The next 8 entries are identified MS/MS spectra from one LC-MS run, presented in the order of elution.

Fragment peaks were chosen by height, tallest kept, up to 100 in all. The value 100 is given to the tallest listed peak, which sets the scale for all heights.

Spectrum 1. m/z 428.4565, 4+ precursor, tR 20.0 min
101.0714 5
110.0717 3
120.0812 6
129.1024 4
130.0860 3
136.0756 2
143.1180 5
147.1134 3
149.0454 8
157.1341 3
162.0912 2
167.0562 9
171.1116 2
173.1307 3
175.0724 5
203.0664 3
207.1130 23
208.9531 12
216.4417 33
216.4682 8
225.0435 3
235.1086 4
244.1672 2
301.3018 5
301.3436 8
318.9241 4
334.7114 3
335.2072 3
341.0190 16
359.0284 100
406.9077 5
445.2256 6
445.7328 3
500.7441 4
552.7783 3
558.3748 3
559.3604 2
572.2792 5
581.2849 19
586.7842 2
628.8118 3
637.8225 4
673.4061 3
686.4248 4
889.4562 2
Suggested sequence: SFDSLGSQSSHSRTSK - probable
Fragment ions:
* 101.0714 = Imm-Q
* 110.0717 = Imm-H
* 120.0812 = Imm-F
* 129.1024 = y1-H2O
* 130.0860 = y1-NH3
* 147.1134 = y1
* 207.1130 = a2
* 235.1086 = b2
* 445.2256 = y8++
* 500.7441 = y9-NH3++
* 552.7783 = y10++
* 572.2792 = y11-H2O++
* 581.2849 = y11++
* 628.8118 = y12-H2O++
* 637.8225 = y12++
* 889.4562 = y8

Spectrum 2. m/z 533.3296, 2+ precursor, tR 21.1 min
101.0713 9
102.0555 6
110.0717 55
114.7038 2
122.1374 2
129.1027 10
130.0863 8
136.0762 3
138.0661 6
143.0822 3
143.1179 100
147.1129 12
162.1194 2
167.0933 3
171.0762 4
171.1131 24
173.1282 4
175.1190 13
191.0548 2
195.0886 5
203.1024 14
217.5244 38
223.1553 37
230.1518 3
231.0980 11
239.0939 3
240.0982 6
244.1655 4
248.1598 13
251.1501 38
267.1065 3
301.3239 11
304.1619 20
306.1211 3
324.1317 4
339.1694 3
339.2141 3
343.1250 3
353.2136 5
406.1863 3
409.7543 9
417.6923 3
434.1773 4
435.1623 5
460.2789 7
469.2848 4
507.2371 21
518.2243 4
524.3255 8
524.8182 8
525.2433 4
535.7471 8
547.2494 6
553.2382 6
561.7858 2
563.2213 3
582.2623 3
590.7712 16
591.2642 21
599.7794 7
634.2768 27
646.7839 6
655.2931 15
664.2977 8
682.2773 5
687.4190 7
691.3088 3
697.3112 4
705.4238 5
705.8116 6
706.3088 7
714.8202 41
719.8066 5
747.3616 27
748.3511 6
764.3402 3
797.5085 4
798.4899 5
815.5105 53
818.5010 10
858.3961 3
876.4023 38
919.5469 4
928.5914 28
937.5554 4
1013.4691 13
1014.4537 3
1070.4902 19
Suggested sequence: HLGGRAIITK - probable
Fragment ions:
* 110.0717 = Imm-H
* 129.1027 = y1-H2O
* 130.0863 = y1-NH3
* 147.1129 = y1
* 223.1553 = a2
* 230.1518 = y2-H2O
* 248.1598 = y2
* 251.1501 = b2
* 353.2136 = b7++
* 409.7543 = b8++
* 460.2789 = b9++
* 524.3255 = precursor-H2O++
* 524.8182 = precursor-NH3++
* 798.4899 = y8-NH3
* 815.5105 = y8
* 818.5010 = b8
* 919.5469 = b9
* 928.5914 = y9
Probable co-eluting peptide: AVTEQGHELSNEER (3+), giving b2 171.1131, y1 175.1190, y2 304.1619, y4 547.2494, y5 634.2768, y6 747.3616, y7 876.4023, y8 1013.4691, y9 1070.4902

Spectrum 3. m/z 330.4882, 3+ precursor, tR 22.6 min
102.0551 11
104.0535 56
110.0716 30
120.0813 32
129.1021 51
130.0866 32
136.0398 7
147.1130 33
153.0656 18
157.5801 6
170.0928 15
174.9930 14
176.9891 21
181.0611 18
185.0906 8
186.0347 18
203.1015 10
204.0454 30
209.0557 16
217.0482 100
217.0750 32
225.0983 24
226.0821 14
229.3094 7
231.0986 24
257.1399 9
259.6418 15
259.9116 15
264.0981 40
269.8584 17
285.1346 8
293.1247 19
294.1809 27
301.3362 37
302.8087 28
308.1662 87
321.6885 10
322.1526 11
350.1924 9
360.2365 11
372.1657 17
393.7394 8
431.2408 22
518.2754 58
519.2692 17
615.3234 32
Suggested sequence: ENMPSHFK - confident
Fragment ions:
* 102.0551 = a1
* 104.0535 = Imm-M
* 110.0716 = Imm-H
* 120.0813 = Imm-F
* 129.1021 = y1-H2O
* 130.0866 = y1-NH3
* 147.1130 = y1
* 226.0821 = b2-H2O
* 259.6418 = y4++
* 294.1809 = y2
* 308.1662 = y5++
* 322.1526 = internal PSH
* 372.1657 = internal SHF
* 431.2408 = y3
* 518.2754 = y4
* 615.3234 = y5

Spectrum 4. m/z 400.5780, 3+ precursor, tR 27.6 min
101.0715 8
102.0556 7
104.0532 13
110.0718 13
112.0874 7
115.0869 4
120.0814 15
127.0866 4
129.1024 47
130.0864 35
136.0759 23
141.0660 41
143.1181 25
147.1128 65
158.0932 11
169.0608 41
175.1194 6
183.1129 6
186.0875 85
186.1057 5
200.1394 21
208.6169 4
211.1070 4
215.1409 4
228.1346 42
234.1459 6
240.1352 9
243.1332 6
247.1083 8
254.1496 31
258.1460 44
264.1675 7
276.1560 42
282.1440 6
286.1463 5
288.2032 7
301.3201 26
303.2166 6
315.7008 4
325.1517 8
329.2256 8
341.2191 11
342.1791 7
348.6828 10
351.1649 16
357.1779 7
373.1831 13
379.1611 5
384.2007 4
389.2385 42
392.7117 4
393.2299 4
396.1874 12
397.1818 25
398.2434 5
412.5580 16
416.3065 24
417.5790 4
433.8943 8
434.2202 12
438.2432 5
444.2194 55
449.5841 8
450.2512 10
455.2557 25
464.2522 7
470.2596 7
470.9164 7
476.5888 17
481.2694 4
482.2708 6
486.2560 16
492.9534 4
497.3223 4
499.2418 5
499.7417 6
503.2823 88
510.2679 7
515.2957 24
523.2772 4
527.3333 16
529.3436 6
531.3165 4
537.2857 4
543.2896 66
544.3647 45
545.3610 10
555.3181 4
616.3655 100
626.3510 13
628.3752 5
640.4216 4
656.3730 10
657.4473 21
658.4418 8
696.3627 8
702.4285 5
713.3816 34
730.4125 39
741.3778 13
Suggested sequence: TRDAVLQLRK - confident
Fragment ions:
* 101.0715 = Imm-Q
* 112.0874 = Imm-R-NH3
* 129.1024 = y1-H2O
* 130.0864 = y1-NH3
* 147.1128 = y1
* 200.1394 = y3-NH3++
* 264.1675 = y4-NH3++
* 303.2166 = y2
* 329.2256 = y5++
* 341.2191 = internal VLQ
* 373.1831 = b3
* 384.2007 = b7-NH3++
* 392.7117 = b7++
* 444.2194 = b4
* 515.2957 = a5
* 527.3333 = y4-NH3
* 543.2896 = b5
* 544.3647 = y4
* 628.3752 = a6
* 640.4216 = y5-NH3
* 656.3730 = b6
* 657.4473 = y5

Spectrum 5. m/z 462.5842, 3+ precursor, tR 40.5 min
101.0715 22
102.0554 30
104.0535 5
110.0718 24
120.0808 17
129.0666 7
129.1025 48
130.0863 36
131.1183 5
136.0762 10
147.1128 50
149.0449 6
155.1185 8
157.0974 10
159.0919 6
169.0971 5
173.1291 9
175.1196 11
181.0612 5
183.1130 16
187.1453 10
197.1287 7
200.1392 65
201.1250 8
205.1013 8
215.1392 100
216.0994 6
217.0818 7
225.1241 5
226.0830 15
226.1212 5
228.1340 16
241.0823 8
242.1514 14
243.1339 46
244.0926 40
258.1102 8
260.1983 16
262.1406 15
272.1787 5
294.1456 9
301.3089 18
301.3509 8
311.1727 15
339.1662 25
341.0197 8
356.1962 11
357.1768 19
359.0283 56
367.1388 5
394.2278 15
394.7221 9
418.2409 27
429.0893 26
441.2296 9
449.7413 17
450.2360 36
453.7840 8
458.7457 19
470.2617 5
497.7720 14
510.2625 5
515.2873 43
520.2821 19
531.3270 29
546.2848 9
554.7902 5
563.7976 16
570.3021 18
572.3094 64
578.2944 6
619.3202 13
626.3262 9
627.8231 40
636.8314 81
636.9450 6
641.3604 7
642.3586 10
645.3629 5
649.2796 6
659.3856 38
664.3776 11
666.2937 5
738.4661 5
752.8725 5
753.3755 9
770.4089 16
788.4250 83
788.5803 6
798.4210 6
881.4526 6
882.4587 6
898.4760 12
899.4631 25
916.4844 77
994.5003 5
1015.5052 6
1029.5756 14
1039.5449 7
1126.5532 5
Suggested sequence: IENLQEQLRDK - confident
Fragment ions:
* 101.0715 = Imm-Q
* 102.0554 = Imm-E
* 129.1025 = y1-H2O
* 130.0863 = y1-NH3
* 147.1128 = y1
* 200.1392 = internal NL-CO
* 215.1392 = a2
* 216.0994 = internal EN-CO
* 225.1241 = b2-H2O
* 226.0830 = internal EN-H2O
* 228.1340 = internal NL
* 242.1514 = internal LQ
* 243.1339 = b2
* 244.0926 = internal EN
* 258.1102 = internal QE
* 262.1406 = y2
* 339.1662 = b3-H2O
* 357.1768 = b3
* 418.2409 = y3
* 449.7413 = y7-H2O++
* 450.2360 = y7-NH3++
* 458.7457 = y7++
* 470.2617 = b4
* 515.2873 = y8++
* 531.3270 = y4
* 563.7976 = y9-NH3++
* 572.3094 = y9++
* 627.8231 = y10-H2O++
* 636.8314 = y10++
* 642.3586 = y5-NH3
* 659.3856 = y5
* 770.4089 = y6-H2O
* 788.4250 = y6
* 898.4760 = y7-H2O
* 899.4631 = y7-NH3
* 916.4844 = y7
* 1029.5756 = y8

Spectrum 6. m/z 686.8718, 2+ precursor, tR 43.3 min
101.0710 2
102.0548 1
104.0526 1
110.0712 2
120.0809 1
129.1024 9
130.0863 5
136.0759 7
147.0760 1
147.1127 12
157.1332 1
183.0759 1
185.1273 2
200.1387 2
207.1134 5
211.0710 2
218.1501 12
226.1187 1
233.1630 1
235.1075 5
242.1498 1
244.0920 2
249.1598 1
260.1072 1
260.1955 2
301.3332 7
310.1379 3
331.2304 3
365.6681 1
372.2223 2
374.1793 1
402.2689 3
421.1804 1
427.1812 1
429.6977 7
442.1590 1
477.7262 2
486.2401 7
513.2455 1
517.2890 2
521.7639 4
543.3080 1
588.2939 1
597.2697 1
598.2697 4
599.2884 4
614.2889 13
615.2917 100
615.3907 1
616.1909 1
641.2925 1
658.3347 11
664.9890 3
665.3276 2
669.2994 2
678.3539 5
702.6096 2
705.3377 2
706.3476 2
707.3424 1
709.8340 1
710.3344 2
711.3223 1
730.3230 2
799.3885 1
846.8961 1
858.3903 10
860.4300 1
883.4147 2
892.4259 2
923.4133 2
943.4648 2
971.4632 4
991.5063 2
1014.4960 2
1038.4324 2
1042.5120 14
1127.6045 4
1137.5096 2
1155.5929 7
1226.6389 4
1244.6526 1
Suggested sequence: RQNAEMQLAIAK - confident
Fragment ions:
* 101.0710 = Imm-Q
* 102.0548 = Imm-E
* 104.0526 = Imm-M
* 129.1024 = y1-H2O
* 130.0863 = y1-NH3
* 147.1127 = y1
* 200.1387 = y2-H2O
* 218.1501 = y2
* 331.2304 = y3
* 365.6681 = b6++
* 402.2689 = y4
* 421.1804 = b7-NH3++
* 429.6977 = b7++
* 477.7262 = b8-NH3++
* 486.2401 = b8++
* 513.2455 = b9-NH3++
* 521.7639 = b9++
* 599.2884 = b5
* 678.3539 = precursor-NH3++
* 730.3230 = b6
* 858.3903 = b7
* 971.4632 = b8
* 1042.5120 = b9
* 1127.6045 = a10
* 1155.5929 = b10
* 1226.6389 = b11

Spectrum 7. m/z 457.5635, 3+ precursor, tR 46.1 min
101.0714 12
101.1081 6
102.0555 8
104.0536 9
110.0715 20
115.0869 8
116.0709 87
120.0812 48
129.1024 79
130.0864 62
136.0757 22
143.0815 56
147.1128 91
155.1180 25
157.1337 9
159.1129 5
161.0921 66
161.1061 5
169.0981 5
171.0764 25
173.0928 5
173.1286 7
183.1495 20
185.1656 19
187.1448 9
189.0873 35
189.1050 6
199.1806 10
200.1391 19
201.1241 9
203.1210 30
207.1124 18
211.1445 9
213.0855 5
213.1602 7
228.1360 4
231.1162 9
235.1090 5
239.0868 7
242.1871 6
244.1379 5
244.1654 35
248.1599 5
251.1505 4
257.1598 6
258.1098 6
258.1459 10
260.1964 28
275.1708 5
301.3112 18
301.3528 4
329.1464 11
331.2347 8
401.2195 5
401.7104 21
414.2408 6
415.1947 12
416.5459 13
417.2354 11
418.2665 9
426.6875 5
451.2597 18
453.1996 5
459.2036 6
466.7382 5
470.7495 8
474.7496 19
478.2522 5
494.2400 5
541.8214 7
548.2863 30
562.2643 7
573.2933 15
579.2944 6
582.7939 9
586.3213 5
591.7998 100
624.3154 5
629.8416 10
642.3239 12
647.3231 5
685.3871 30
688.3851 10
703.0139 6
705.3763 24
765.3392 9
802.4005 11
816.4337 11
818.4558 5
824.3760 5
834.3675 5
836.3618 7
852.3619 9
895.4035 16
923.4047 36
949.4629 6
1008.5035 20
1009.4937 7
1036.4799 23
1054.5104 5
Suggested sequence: STSFDRMQSALK - confident
Fragment ions:
* 101.0714 = Imm-Q
* 101.1081 = Imm-K
* 104.0536 = Imm-M
* 120.0812 = Imm-F
* 129.1024 = y1-H2O
* 130.0864 = y1-NH3
* 147.1128 = y1
* 161.0921 = a2
* 171.0764 = b2-H2O
* 189.0873 = b2
* 201.1241 = y4-NH3++
* 242.1871 = y2-H2O
* 258.1098 = b3-H2O
* 260.1964 = y2
* 331.2347 = y3
* 417.2354 = y7++
* 418.2665 = y4
* 474.7496 = y8++
* 548.2863 = y9++
* 582.7939 = y10-H2O++
* 591.7998 = y10++
* 642.3239 = y11++
* 816.4337 = y7-NH3

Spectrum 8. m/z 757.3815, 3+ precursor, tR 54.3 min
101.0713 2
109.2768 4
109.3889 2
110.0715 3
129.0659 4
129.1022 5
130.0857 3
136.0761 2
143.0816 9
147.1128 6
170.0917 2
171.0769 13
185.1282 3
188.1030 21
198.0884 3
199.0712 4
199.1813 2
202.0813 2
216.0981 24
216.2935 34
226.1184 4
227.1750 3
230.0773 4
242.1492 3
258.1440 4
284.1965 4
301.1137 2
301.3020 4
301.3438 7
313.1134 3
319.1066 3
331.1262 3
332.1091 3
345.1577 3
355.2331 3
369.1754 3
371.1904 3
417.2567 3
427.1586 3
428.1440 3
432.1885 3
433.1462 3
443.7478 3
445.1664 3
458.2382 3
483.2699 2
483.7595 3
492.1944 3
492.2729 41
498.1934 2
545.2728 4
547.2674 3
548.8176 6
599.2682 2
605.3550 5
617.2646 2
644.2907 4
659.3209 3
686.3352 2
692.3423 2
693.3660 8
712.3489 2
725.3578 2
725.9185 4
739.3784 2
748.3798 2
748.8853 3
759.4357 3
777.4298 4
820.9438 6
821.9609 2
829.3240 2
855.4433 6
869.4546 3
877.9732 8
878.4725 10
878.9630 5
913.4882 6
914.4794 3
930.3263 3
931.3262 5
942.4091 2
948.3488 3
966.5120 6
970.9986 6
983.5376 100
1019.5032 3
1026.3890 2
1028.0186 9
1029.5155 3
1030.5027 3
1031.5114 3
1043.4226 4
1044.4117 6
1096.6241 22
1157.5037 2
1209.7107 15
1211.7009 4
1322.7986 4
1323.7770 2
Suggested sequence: NTNDANSCQIIIPQNQVNRK - confident
Fragment ions:
* 101.0713 = Imm-Q
* 129.1022 = y1-H2O
* 130.0857 = y1-NH3
* 147.1128 = y1
* 188.1030 = a2
* 198.0884 = b2-H2O
* 199.0712 = b2-NH3
* 199.1813 = internal II-CO
* 202.0813 = internal NS
* 216.0981 = b2
* 226.1184 = internal PQ
* 227.1750 = internal II
* 230.0773 = internal ND
* 242.1492 = internal QI
* 301.1137 = internal NDA
* 313.1134 = b3-NH3
* 319.1066 = internal SCQ
* 331.1262 = internal TND
* 345.1577 = internal CQI
* 355.2331 = internal QII
* 417.2567 = y3
* 427.1586 = b4-H2O
* 428.1440 = b4-NH3
* 432.1885 = internal SCQI
* 443.7478 = y7++
* 445.1664 = b4
* 483.7595 = y8-NH3++
* 492.2729 = y8++
* 498.1934 = b5-H2O
* 548.8176 = y9++
* 605.3550 = y10++
* 725.9185 = y12++
* 777.4298 = y13++
* 820.9438 = y14++
* 869.4546 = y7-NH3
* 877.9732 = y15++
* 878.4725 = y15++ 13C
* 913.4882 = y16++
* 930.3263 = b9-H2O
* 931.3262 = b9-NH3
* 948.3488 = b9
* 966.5120 = y8-NH3
* 970.9986 = y17++
* 983.5376 = y8
* 1019.5032 = y18-NH3++
* 1028.0186 = y18++
* 1043.4226 = b10-H2O
* 1044.4117 = b10-NH3
* 1096.6241 = y9
* 1157.5037 = b11-NH3
* 1209.7107 = y10
* 1322.7986 = y11

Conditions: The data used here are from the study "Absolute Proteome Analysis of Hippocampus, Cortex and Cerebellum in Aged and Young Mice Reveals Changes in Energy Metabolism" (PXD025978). The origin of the sample is Mus musculus. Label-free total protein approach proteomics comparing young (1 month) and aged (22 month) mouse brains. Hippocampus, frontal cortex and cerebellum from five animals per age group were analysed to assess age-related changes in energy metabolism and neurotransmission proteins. Sample conditions: strain: C57BL/10J; extract: SDS lysate, MED FASP LysC and trypsin digest. The digest was prepared with trypsin. Spectra were recorded on Q Exactive HF using HCD fragmentation.